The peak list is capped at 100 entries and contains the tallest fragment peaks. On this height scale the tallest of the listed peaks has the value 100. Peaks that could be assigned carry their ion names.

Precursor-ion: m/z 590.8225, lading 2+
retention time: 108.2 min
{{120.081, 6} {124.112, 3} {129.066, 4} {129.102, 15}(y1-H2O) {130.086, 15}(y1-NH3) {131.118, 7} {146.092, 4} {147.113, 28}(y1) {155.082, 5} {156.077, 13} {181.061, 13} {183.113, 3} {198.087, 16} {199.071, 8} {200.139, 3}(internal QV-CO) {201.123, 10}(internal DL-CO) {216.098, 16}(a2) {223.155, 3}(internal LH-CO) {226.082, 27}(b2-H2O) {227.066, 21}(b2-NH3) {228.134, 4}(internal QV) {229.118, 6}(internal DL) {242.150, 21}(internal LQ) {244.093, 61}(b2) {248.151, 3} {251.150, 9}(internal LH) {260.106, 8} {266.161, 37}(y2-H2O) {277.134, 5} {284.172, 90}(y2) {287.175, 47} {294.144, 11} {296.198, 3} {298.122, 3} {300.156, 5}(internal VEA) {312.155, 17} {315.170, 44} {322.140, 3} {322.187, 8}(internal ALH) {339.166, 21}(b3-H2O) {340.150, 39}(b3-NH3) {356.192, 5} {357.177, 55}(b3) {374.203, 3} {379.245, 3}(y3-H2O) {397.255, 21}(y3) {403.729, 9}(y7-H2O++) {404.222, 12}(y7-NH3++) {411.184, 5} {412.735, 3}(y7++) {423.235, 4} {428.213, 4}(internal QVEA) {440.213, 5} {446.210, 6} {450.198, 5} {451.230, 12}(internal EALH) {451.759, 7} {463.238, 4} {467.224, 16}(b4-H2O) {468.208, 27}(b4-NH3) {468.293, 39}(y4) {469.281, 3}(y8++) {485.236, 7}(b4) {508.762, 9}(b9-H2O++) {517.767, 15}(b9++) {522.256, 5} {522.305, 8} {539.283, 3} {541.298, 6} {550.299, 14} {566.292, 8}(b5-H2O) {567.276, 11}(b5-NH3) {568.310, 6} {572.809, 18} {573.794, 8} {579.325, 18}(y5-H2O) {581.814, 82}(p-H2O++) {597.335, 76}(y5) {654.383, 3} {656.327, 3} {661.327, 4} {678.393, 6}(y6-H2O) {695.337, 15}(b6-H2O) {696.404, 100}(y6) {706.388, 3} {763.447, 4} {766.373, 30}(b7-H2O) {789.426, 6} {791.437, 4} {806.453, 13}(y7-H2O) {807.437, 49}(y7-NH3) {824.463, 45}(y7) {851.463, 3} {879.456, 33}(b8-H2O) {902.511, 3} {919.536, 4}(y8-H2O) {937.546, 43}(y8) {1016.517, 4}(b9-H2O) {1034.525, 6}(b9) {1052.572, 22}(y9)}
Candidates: {"QDLQVEALHK": "99%"}
Formula: C51H85N15O17
Cleavages seen: 9 of 9
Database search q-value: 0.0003
Termini: one end was not made by the enzyme
Stretches of unproven order: none

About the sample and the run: The peptides result from digestion with trypsin. The peptide ions were fragmented by HCD; the mass spectrometer was Orbitrap Exploris 480.